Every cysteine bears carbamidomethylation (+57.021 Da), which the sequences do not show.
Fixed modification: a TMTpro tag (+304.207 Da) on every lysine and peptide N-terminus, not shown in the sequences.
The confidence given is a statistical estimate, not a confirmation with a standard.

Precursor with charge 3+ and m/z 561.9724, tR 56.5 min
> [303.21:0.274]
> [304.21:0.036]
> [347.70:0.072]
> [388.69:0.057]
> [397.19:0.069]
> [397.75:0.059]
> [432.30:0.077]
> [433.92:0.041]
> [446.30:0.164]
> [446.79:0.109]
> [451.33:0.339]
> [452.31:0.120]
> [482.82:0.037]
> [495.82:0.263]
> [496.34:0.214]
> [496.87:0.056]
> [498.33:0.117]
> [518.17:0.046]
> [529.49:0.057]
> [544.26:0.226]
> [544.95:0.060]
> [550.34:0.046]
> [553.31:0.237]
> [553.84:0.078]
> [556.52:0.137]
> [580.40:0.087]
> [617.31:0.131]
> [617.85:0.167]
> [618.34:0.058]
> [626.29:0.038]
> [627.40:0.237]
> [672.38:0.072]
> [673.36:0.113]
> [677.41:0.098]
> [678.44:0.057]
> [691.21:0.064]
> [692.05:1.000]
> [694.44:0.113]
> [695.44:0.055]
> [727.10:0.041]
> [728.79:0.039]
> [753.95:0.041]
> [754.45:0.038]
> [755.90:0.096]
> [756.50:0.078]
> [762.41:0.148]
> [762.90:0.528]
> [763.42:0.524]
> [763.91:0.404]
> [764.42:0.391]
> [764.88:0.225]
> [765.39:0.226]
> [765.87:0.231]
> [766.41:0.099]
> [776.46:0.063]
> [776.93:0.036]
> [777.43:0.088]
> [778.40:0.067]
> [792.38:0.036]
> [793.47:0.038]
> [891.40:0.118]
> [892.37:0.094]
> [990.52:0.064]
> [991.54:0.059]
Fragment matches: 451.33: y1 +K | 580.40: y2 +E | 694.44: y3 +N | 793.47: y4 +V | 792.38: b5 | 891.40: b6 +V | 446.30: b6^2 | 990.52: b7 +V | 776.46: y4-17 | 677.41: b4 or y3-17 | 452.31: y1+i | 695.44: y3+i
Top candidate: EADGDVVNEK (prob. 99%)
Chemical formula: C59[13C]14H120N14[15N]4O26
Error: -1.1 ppm
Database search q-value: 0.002
Source protein: Arginine/serine-rich protein PNISR (PNISR, Q8TF01)
Protein's organism: Homo sapiens
Residues whose order the peaks leave open: E1-D5

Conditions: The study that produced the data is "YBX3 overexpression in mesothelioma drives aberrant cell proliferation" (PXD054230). Origin (species): Homo sapiens. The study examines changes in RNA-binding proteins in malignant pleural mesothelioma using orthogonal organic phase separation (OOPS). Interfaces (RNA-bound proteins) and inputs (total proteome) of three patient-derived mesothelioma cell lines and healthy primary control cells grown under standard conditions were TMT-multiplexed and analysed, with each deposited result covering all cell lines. Sample details: material: cultured cells; extract: OOPS interface (RNA-bound proteins); mixed conditions: mesothelioma patient-derived cell lines 7T, 8T, 13T and healthy primary control cells. The digesting enzyme was trypsin. Measured on Orbitrap Fusion Lumos (CID). Expect fragment mass errors of up to 0.5 m/z.